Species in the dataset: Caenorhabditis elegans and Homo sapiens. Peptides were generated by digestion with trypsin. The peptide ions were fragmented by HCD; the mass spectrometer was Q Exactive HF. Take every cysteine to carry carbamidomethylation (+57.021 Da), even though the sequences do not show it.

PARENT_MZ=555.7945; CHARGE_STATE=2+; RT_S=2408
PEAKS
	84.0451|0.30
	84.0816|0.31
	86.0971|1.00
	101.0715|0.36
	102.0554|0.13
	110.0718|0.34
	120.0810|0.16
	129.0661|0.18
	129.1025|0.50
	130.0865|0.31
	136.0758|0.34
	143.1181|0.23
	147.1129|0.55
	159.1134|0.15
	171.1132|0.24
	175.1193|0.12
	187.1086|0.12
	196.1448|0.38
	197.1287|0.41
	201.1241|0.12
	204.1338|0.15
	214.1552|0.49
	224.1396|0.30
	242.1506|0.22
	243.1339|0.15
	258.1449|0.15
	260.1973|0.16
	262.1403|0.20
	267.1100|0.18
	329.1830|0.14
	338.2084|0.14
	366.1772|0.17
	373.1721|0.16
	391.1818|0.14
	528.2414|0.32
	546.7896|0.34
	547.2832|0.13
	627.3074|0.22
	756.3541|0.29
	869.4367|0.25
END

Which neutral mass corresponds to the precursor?
1109.574 Da, calculated as (m/z − 1.00728) × 2.

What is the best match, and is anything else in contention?
QLIEVHEDK (high, 99%)

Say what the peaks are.
imm(E-18) (84.05), imm(K-17) (84.08), imm(L/I) (86.10), a1 (101.07), imm(E) (102.06), imm(H) (110.07), y1-18 (129.10), y1-17 (130.09), y1 (147.11), a2 (214.16), b2-18 (224.14), b2 (242.15), int(IE) (243.13), y2 (262.14), int(HE) (267.11), b3-17 (338.21), int(EVH) (366.18), y3-18 (373.17), y3 (391.18), y4 (528.24), precursor-18^2 (546.79), precursor-17^2 (547.28), y5 (627.31), y6 (756.35), y7 (869.44)

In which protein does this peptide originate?
long-chain-fatty-acid--CoA ligase (acs-4, Q20121, Caenorhabditis elegans), residues 116 to 124.